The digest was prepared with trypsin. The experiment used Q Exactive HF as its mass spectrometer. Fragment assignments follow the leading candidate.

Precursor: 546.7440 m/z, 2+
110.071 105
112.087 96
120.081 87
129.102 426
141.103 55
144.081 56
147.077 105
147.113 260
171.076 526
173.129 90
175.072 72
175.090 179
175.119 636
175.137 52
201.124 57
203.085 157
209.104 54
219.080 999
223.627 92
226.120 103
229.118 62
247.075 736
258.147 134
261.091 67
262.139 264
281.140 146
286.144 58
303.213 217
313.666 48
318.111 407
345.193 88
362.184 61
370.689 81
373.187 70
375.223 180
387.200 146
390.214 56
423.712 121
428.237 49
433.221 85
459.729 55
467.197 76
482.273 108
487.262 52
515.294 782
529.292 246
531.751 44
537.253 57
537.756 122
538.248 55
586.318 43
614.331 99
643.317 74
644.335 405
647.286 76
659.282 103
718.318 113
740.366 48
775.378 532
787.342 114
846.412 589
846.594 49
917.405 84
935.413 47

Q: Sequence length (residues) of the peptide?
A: The peptide has 9 residues.

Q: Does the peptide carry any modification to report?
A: No.

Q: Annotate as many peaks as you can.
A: 147.113 (y1+ +K), 303.213 (y2+ +R), 515.294 (y4+ +PD), 258.147 (y4++), 644.335 (y5+ +E), 775.378 (y6+ +M), 846.412 (y7+ +A), 423.712 (y7++), 247.075 (b2+ +DM), 318.111 (b3+ +A), 129.102 (y1-H2O+), 313.666 (y5-H2O++), 219.080 (a2+), 175.090 (int(MA-CO)), 203.085 (int(MA)), 261.091 (int(ME)), 112.087 (immonium R-NH3)

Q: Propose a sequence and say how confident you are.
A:
#1 DMAMEPDRK - 99%